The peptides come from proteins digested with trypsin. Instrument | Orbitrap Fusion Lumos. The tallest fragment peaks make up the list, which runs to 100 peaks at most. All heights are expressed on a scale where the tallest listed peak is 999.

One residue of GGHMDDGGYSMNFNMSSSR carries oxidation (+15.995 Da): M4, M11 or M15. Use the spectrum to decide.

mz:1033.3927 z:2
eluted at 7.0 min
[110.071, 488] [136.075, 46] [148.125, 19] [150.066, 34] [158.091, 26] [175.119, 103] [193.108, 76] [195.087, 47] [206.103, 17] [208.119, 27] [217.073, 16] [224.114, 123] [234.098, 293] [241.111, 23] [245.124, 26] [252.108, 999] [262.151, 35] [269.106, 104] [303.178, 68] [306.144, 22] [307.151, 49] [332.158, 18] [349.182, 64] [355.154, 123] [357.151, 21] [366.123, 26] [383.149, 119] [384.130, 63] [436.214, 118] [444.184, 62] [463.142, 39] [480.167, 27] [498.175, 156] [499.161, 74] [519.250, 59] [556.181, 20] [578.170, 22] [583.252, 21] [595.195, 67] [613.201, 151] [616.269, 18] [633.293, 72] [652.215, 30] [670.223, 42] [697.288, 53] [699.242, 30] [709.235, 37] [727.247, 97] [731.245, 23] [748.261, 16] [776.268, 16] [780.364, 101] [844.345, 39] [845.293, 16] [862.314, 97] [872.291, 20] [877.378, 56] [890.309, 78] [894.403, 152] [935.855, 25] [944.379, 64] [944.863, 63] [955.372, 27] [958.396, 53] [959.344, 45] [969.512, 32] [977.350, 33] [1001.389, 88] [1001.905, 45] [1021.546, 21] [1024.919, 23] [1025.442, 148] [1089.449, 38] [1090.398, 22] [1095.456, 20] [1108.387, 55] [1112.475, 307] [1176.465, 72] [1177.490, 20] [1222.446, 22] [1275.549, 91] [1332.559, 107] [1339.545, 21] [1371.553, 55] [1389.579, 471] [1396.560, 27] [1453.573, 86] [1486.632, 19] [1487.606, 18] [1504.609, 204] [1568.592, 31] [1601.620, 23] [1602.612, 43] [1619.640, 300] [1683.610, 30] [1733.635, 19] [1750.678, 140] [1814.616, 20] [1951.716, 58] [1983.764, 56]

y6 at 697.288, y8 at 958.396 and b11 at 1108.387 can be matched with the modification on M15, but not with it on M11. The signal assigned to b4 at 383.149, b5 at 498.175 and b6 at 613.201 is compatible with M15 and not with M4. The modification is on M15: GGHMDDGGYSMNFNM[+15.9949]SSSR.

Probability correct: 99%
Fragment ions: 175.119 is y1 +R, 262.151 is y2 +S, 349.182 is y3 +S, 436.214 is y4 +S, 583.252 is y5 +M[+15.9949], 697.288 is y6 +N, 958.396 is y8 +NF, 1089.449 is y9 +M, 1176.465 is y10 +S, 1339.545 is y11 +Y, 1396.560 is y12 +G, 1453.573 is y13 +G, 1568.592 is y14 +D, 1683.610 is y15 +D, 1951.716 is y17 +HM, 252.108 is b3 +GGH, 383.149 is b4 +M, 498.175 is b5 +D, 613.201 is b6 +D, 670.223 is b7 +G, 727.247 is b8 +G, 890.309 is b9 +Y, 977.350 is b10 +S, 1108.387 is b11 +M, 1222.446 is b12 +N, 158.091 is y1-NH3, 245.124 is y2-NH3, 332.158 is y3-NH3, 519.250 is y5-CH4SO, 633.293 is y6-CH4SO, 780.364 is y7-CH4SO, 894.403 is y8-CH4SO, 1025.442 is y9-CH4SO, 1112.475 is y10-CH4SO, 1332.559 is y12-CH4SO, 1389.579 is y13-CH4SO, 1504.609 is y14-CH4SO, 1619.640 is y15-CH4SO, 1750.678 is y16-CH4SO, 234.098 is b3-H2O, 480.167 is b5-H2O, 595.195 is b6-H2O, 652.215 is b7-H2O, 709.235 is b8-H2O, 872.291 is b9-H2O, 959.344 is b10-H2O, 224.114 is a3, 355.154 is a4, 862.314 is a9, 1001.389 is precursor-CH4SO 2+, 195.087 is int(GH), 241.111 is int(HM-CO), 269.106 is int(HM), 384.130 is int(HMD), 499.161 is int(HMDD), 110.071 is immonium H, 136.075 is immonium Y